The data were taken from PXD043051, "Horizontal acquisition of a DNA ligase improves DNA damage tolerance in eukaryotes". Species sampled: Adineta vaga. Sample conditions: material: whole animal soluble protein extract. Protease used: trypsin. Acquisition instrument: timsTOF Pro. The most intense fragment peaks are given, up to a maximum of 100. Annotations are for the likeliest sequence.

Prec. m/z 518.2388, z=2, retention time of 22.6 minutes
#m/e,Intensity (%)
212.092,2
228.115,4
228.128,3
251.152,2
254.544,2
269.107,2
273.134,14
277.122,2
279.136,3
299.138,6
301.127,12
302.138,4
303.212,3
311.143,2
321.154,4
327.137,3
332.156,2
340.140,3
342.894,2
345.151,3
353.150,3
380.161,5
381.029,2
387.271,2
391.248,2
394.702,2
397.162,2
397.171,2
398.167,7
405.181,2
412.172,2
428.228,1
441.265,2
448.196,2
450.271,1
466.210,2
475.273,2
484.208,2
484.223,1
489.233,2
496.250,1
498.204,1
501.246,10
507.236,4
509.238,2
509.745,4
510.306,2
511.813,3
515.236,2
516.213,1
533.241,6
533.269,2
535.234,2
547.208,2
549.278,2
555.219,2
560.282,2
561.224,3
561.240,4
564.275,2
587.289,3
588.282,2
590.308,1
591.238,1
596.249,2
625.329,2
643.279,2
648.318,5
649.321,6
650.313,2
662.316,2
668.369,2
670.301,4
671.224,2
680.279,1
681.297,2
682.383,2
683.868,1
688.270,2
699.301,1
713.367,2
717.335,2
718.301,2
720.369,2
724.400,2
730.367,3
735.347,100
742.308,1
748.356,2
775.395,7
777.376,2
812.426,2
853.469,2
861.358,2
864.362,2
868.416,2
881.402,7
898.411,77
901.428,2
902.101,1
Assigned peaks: y(3) +YYR = 501.246, y(4) +F = 648.318, y(5) +S = 735.347, y(6) +Y = 898.411, b(2) +HY = 301.127, b(4) +SF = 535.234, b(6) +YY = 861.358, y(2)-NH3 = 321.154, y(3)-NH3 = 484.223, y(5)-H2O = 717.335, b(5)-H2O = 680.279, a(2) = 273.134, a(4) = 507.236, precursor-H2O^2+ = 509.238, int. YY-CO = 299.138, int. YY = 327.137
Best candidate: HYSFYYR
Match confidence: 98%
Modifications: none | Elemental formula: C51H62N12O12 | Precursor mass error: +2.0 ppm | Matched intensity: 56% | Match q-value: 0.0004 | Neutral mass: 1034.463 Da